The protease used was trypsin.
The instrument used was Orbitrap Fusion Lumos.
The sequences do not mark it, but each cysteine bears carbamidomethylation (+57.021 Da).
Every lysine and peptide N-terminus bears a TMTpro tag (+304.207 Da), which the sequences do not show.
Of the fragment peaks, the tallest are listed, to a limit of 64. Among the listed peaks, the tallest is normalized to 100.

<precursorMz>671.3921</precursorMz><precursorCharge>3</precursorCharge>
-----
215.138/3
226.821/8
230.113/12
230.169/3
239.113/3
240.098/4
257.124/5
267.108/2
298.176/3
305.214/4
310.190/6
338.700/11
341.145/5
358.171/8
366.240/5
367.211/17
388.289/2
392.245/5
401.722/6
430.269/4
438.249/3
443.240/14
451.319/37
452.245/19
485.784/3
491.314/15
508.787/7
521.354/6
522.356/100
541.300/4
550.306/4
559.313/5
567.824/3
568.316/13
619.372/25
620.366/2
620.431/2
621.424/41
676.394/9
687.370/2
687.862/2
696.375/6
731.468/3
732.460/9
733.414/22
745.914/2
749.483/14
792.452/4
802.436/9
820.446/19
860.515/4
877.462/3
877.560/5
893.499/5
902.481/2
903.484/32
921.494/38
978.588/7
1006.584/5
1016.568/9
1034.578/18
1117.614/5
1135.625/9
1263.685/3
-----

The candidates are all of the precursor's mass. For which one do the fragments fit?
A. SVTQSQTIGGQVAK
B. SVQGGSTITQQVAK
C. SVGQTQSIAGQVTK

Answer: B
The matched b and y ions number 7 for A, 15 for B and 4 for C.

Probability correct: 99%
Peak annotations: 215.138 [int TI] | 230.113 [int TQ] | 257.124 [int QQ] | 305.214 [tag ion] | 358.171 [int TQQ] | 392.245 [b1] | 451.319 [y1] | 491.314 [b2] | 522.356 [y2] | 619.372 [b3] | 621.424 [y3] | 676.394 [b4] | 731.468 [y4-H2O] | 732.460 [y4-NH3] | 733.414 [b5] | 749.483 [y4] | 792.452 [a6] | 802.436 [b6-H2O] | 820.446 [b6] | 860.515 [y5-NH3] | 893.499 [a7] | 903.484 [b7-H2O] | 921.494 [b7] | 978.588 [y6] | 1006.584 [parent(2+)] | 1016.568 [b8-H2O] | 1034.578 [b8] | 1117.614 [b9-H2O] | 1135.625 [b9] | 1263.685 [b10]